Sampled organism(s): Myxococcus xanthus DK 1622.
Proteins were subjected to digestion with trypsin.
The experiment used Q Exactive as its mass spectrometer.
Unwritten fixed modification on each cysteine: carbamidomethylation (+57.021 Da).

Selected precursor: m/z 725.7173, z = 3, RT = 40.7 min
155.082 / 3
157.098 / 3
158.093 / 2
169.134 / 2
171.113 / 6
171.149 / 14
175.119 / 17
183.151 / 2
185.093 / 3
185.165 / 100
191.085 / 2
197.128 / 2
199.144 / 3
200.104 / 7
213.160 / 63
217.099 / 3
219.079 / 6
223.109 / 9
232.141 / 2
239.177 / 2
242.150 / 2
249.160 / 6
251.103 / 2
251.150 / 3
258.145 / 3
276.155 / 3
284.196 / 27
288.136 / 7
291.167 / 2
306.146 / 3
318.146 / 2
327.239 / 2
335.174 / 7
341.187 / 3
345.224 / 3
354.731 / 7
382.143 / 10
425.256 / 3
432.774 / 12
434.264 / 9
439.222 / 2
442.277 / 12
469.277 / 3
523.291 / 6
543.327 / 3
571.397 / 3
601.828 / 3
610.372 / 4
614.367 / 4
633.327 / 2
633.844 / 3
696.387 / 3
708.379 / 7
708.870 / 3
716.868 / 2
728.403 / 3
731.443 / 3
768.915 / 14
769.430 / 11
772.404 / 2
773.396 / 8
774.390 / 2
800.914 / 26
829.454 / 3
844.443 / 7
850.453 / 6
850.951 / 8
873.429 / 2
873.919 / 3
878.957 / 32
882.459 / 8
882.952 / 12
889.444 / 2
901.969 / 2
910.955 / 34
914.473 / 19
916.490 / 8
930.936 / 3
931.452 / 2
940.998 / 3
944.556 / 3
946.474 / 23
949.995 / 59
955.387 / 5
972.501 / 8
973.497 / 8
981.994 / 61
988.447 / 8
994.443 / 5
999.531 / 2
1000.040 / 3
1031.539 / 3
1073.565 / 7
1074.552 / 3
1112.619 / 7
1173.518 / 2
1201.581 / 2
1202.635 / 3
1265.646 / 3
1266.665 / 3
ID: LVAAGYGQM(+15.99)RPVSTNATPLGR - 99%
Modified residues: oxidation on M9
Molecular formula: C93H155N29O29S
Backbone bonds with an ion: 18 of 20
Source protein: Chemotaxis MotB protein (MXAN_7037, Q1CWS3)
Order not fixed by the main ion series: M9-R10, P11-V12
Fragment assignments: 185.165 a2+, 213.160 b2+, 981.994 y19++, 949.995 y19-CH4SO++, 910.955 y17++, 878.957 y17-CH4SO++, 284.196 b3+, 800.914 y15++, 946.474 y18++, 914.473 y18-CH4SO++, 175.119 y1+, 768.915 y15-CH4SO++, 442.277 y4+, 850.951 y16-CH4SO++ 13C, 882.459 y16++, 916.490 y9+, 973.497 y19-NH3++, 972.501 b19++, 200.104 internal AAG, 708.379 y13++, 1112.619 y11+, 850.453 y16-CH4SO++, 171.113 internal VA, 614.367 y6+, 1000.040 y20-CH4SO++ 13C, 543.327 y5+, 829.454 y8+, 345.224 y3+, 425.256 y4-NH3+, 1031.539 y20++, 728.403 y7+, 999.531 y20-CH4SO++, 242.150 internal VAA, 158.093 y1-NH3+, 169.134 internal PV-CO, 873.429 y16-H2O++, 772.404 y14++, 197.128 internal PV, 232.141 y2+